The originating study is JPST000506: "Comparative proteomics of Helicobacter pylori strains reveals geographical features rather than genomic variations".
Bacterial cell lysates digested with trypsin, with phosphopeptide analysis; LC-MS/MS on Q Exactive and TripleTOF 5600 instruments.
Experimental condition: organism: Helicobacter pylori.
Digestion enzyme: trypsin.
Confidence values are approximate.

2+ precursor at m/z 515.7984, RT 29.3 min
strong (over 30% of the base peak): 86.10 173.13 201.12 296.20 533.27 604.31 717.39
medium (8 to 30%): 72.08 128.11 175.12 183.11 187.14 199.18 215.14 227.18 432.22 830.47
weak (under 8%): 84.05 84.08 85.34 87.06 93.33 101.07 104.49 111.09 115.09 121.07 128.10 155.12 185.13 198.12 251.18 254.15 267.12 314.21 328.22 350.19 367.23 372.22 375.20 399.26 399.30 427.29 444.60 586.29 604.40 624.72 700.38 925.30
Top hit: VTIIATGAER
Match confidence: secure, 99%
Theoretical neutral mass: 1029.5819 Da | Share of listed intensity explained: 91% | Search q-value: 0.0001 | Source protein: Cell division protein FtsZ (ftsZ, P56097) | Organism: Helicobacter pylori | Residues whose order the peaks leave open: V1-T2, A8-E9
Identified fragments: y1 +R 175.12; y3 +AE 375.20; y4 +G 432.22; y5 +T 533.27; y6 +A 604.31; y7 +I 717.39; y8 +I 830.47; b2 +VT 201.12; b3 +I 314.21; b4 +I 427.29; y6-H2O 586.29; y7-H2O^2 350.19; b2-H2O 183.11; b3-H2O 296.20; a2 173.13; internal IA 185.13; internal TI-CO 187.14; internal II-CO 199.18; internal TI 215.14; internal II 227.18; internal TII 328.22; V immonium 72.08; E-H2O immonium 84.05; L/I immonium 86.10